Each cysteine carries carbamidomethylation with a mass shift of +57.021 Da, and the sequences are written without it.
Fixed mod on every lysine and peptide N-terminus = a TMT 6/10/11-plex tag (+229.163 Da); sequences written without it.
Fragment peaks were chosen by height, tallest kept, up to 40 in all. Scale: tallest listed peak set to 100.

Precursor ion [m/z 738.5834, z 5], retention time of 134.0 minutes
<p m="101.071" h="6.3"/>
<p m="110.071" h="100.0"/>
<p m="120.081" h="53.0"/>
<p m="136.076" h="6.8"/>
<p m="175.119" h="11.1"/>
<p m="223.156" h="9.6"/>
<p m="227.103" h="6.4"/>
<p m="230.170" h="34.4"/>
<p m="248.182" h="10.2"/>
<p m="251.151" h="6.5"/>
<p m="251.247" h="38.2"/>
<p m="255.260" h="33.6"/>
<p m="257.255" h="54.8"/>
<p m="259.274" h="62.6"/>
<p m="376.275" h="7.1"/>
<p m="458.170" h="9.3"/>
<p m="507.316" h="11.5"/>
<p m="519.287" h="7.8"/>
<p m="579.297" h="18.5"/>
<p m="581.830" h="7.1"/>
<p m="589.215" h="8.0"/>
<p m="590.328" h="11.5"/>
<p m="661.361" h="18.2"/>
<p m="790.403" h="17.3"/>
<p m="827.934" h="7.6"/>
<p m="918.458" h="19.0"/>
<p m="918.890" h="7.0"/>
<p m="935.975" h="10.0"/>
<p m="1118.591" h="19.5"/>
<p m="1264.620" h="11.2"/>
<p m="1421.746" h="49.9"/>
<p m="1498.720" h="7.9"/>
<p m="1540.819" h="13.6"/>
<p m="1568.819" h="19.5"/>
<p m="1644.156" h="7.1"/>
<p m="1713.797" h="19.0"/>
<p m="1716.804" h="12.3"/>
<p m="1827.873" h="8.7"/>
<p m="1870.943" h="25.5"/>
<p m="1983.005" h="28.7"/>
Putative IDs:
#1 FSDKPEMQFHLTDYTDKQEAASAVSR - fairly high
PTMs: only the fixed ones; Matched intensity: 56%; Bonds covered: 12 of 25; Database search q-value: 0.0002; Observed mass: 3687.881 Da; Order not shown by the fragments: F1-D3, K4-E6, M7-Q8, H10-L11, T12-D13, Y14-K17, S22-S25
Peak assignments:
<p m="101.071" h="6.3"/> (imm Q)
<p m="110.071" h="100.0"/> (imm H)
<p m="120.081" h="53.0"/> (imm F)
<p m="136.076" h="6.8"/> (imm Y)
<p m="175.119" h="11.1"/> (y1)
<p m="223.156" h="9.6"/> (internal-HL-CO)
<p m="227.103" h="6.4"/> (internal-PE)
<p m="230.170" h="34.4"/> (tag ion)
<p m="248.182" h="10.2"/> (none)
<p m="251.151" h="6.5"/> (internal-HL)
<p m="251.247" h="38.2"/> (none)
<p m="255.260" h="33.6"/> (none)
<p m="257.255" h="54.8"/> (none)
<p m="259.274" h="62.6"/> (none)
<p m="376.275" h="7.1"/> (none)
<p m="458.170" h="9.3"/> (none)
<p m="507.316" h="11.5"/> (none)
<p m="519.287" h="7.8"/> (y5)
<p m="579.297" h="18.5"/> (b3)
<p m="581.830" h="7.1"/> (b6(2+))
<p m="589.215" h="8.0"/> (none)
<p m="590.328" h="11.5"/> (y6)
<p m="661.361" h="18.2"/> (y7)
<p m="790.403" h="17.3"/> (y8)
<p m="827.934" h="7.6"/> (y13(2+))
<p m="918.458" h="19.0"/> (y9)
<p m="918.890" h="7.0"/> (none)
<p m="935.975" h="10.0"/> (y15(2+))
<p m="1118.591" h="19.5"/> (none)
<p m="1264.620" h="11.2"/> (none)
<p m="1421.746" h="49.9"/> (b8)
<p m="1498.720" h="7.9"/> (none)
<p m="1540.819" h="13.6"/> (a9)
<p m="1568.819" h="19.5"/> (b9)
<p m="1644.156" h="7.1"/> (none)
<p m="1713.797" h="19.0"/> (none)
<p m="1716.804" h="12.3"/> (none)
<p m="1827.873" h="8.7"/> (none)
<p m="1870.943" h="25.5"/> (y15)
<p m="1983.005" h="28.7"/> (none)

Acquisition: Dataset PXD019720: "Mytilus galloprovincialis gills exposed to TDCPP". Sample organism: Mytilus galloprovincialis. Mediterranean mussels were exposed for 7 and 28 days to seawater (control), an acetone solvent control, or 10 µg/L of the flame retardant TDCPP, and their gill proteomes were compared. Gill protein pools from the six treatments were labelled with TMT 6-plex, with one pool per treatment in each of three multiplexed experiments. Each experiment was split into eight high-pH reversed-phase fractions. Recorded for this sample: run type: fraction series; material: gills; mixed conditions: control, solvent control (acetone) and TDCPP 10 µg/L at 7 and 28 days; extract: high pH reversed-phase peptide fraction; fraction: fraction 7. The enzyme used for digestion was trypsin. Data acquired on LTQ Orbitrap Elite.